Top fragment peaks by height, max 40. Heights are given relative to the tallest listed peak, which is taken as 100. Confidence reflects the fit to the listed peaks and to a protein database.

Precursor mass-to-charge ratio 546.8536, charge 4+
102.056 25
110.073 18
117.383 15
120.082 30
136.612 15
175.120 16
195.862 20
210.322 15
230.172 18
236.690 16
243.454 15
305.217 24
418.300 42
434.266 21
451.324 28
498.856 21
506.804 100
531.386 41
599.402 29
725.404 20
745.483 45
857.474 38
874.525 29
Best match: [+304.2071]-IIVDELSNLK[+304.2071]K[+304.2071]
Reliability: 0.99
Other candidates: none close
Formula: C81[13C]21H177N17[15N]6O27 | Theoretical neutral mass: 2183.3711 Da | Precursor mass error: +6.5 ppm | Explained intensity: 44% | Bond coverage: 7 of 10 | Protein: Asnsd1 upstream reading frame (Asdurf, A0A494BB10) | Protein's organism: Mus musculus | Precursor neutral mass: 2183.385 Da | Stretches of unproven order: V3-D4, S7-N8, L9-K10
Ions assigned: b4 745.483; b1 418.300; b2 531.386; b5 874.525; y5^2+ 599.402; y1 451.324; imm E 102.056; whole tag 305.217; y3^2+ 498.856

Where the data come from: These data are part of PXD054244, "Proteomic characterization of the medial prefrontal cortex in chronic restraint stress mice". Organism of origin: Mus musculus. Sample details: material: medial prefrontal cortex. Protease for the digest: trypsin. Note that the instrument was Orbitrap Fusion Lumos.